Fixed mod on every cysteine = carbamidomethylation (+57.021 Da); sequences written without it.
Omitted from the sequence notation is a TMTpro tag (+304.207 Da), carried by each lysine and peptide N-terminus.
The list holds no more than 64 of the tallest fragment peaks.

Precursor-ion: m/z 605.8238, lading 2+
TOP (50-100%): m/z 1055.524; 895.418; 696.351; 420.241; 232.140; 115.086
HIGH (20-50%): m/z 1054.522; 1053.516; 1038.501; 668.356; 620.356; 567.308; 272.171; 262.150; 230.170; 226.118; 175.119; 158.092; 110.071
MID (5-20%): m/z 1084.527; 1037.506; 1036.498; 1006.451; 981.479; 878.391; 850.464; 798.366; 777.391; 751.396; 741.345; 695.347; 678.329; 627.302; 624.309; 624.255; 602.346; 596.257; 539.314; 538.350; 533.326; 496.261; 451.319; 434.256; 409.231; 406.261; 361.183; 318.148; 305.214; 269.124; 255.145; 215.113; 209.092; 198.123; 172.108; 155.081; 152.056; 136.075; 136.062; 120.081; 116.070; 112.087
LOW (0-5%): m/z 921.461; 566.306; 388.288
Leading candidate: EVSMVEGR
Reliability: near certain
Mods: only the fixed ones
Formula: C44[13C]7H88N12[15N]2O17S
Cleavages seen: 7 of 7
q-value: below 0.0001
Source protein: EMILIN-2 (EMILIN2, Q9BXX0)
Observed mass: 1209.633 Da
Stretches of unproven order: none
Ions assigned: 232.140 -> y2, 175.119 -> y1, 158.092 -> y1-NH3, 620.356 -> b3, 777.391 -> y7, 751.396 -> b4, 434.256 -> b1, 305.214 -> cleaved tag, 112.087 -> imm. R-NH3, 215.113 -> y2-NH3, 678.329 -> y6, 533.326 -> b2, 850.464 -> b5, 602.346 -> b3-H2O, 406.261 -> a1, 361.183 -> y3

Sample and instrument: Origin (species): Homo sapiens. The peptides come from proteins digested with trypsin. MS/MS on Orbitrap Exploris 480, fragmentation by HCD.